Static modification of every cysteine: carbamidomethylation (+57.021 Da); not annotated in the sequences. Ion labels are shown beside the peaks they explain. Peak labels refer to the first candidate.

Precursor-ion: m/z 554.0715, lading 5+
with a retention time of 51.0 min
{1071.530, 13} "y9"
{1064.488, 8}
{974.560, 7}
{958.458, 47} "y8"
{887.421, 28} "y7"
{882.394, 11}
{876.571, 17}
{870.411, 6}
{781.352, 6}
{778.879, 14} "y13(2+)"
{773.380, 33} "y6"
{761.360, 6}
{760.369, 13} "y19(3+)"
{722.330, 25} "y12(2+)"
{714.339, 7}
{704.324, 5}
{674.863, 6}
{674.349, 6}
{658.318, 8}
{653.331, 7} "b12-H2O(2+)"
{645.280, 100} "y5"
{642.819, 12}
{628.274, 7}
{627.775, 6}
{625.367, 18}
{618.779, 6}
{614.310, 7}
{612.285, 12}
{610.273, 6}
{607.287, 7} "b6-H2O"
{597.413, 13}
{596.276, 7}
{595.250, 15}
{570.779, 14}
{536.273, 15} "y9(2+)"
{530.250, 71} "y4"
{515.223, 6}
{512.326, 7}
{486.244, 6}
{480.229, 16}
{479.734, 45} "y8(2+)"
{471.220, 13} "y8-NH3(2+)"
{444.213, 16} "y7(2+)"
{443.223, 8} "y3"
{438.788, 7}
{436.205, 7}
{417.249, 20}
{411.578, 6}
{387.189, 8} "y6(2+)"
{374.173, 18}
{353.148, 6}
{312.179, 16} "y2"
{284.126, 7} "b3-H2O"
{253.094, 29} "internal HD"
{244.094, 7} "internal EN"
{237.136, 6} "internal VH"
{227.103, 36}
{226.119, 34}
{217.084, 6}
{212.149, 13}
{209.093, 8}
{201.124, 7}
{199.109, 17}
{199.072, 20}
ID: EATSVHDLNDKLENEIANKDSMHR
Estimated probability: 0.90
Could also be: -
Modifications: none
Calculated mass: 2765.3039 Da
Mass error: +6.2 ppm
Share of listed intensity explained: 54%
From protein: Liprin-alpha-1 (PPFIA1, Q13136)
Taxon: Homo sapiens
Precursor neutral mass: 2765.321 Da
Order not fixed by the main ion series: E1-V5, H6-K11, E13-E15, H23-R24

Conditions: This sample is of Homo sapiens origin. The sample: material: cultured colon cancer cells; method: Q Exactive LC-MS/MS. Cleavage enzyme: trypsin. Fragmentation mode: HCD.